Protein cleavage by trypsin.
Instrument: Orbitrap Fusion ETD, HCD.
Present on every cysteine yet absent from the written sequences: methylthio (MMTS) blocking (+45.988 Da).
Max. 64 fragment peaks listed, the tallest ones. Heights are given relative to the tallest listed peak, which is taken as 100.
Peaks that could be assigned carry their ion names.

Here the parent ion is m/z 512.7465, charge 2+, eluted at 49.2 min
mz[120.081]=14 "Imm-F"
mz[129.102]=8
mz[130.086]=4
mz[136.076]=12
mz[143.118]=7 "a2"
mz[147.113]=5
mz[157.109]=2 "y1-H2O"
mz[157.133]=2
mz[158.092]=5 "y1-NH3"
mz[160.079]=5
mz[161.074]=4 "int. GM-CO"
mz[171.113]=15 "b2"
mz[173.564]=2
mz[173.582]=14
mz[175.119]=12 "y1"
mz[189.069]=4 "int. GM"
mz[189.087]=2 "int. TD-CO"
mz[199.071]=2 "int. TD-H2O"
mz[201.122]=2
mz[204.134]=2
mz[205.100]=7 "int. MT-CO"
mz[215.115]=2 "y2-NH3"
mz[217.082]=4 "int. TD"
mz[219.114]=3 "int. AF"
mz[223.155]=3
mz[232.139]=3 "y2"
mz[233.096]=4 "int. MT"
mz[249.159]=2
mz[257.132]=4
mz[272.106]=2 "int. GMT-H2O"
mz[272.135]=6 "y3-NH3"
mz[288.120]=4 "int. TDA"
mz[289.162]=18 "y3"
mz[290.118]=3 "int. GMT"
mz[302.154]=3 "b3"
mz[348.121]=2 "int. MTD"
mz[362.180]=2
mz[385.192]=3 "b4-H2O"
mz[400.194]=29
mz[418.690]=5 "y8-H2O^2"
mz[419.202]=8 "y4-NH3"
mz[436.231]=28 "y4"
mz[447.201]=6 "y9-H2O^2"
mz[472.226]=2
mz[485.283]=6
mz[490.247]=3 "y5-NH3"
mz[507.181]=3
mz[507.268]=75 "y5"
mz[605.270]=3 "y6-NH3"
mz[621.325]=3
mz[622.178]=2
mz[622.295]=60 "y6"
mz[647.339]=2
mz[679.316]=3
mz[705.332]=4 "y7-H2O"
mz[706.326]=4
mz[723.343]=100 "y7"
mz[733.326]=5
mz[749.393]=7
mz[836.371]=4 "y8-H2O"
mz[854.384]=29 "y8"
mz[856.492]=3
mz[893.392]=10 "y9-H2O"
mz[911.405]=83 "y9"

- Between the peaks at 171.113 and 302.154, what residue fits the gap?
  Observed 131.041, residue mass 131.040, matched to methionine (M).

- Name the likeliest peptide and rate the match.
  LGMTDAFGGR
Est. probability: 99%

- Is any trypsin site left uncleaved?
  The peptide contains none.

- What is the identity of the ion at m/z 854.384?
  The peak at m/z 854.384 is assigned to y8, which represents the last 8 residues (MTDAFGGR), charge 1+.

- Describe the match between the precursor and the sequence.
  The m/z should be 512.7477 in theory, so the error is -2.3 ppm.

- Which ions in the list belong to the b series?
  b2 and b3.